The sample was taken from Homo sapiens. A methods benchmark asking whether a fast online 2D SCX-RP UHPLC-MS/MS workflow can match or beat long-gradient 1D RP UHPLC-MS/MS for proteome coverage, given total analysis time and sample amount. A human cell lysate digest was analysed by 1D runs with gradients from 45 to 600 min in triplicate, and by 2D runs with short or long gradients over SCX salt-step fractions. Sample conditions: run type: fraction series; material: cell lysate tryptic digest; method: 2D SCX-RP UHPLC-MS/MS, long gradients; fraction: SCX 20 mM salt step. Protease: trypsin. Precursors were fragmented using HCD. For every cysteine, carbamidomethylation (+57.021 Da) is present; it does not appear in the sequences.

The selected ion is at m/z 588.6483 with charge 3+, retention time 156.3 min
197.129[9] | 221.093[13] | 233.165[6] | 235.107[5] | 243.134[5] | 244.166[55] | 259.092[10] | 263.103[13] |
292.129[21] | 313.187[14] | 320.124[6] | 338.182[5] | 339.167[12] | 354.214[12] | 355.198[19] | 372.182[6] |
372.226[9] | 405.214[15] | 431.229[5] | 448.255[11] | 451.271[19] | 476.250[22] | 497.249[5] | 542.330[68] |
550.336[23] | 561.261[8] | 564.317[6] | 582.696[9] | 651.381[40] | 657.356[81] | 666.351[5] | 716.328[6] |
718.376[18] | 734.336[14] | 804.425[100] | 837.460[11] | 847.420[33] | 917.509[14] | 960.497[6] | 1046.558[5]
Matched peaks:
  244.166 y(2)
  372.226 y(3)
  542.330 y(5)
  657.356 y(6)
  804.425 y(7)
  917.509 y(8)
  1046.558 y(9)
  221.093 b(2)
  292.129 b(3)
  405.214 b(4)
  476.250 b(5)
  718.376 b(7)
  847.420 b(8)
  960.497 b(9)
  354.214 y(3)-H2O
  355.198 y(3)-NH3
  448.255 a(5)
  235.107 int. FD-CO
  243.134 int. LQ[+0.9840]
  259.092 int. Q[+0.9840]E
  263.103 int. FD
  313.187 int. GALA
  320.124 int. FDG
Sequence: YGALALQ[+0.9840]EIFDGIQPK - 99%
Chemical formula: C82H126N18O25; Monoisotopic mass: 1762.9142 Da; Cleavages seen: 11 of 15; Species: Homo sapiens; Order not shown by the fragments: Y1-G2, L6-Q7, G12-I13, P15-K16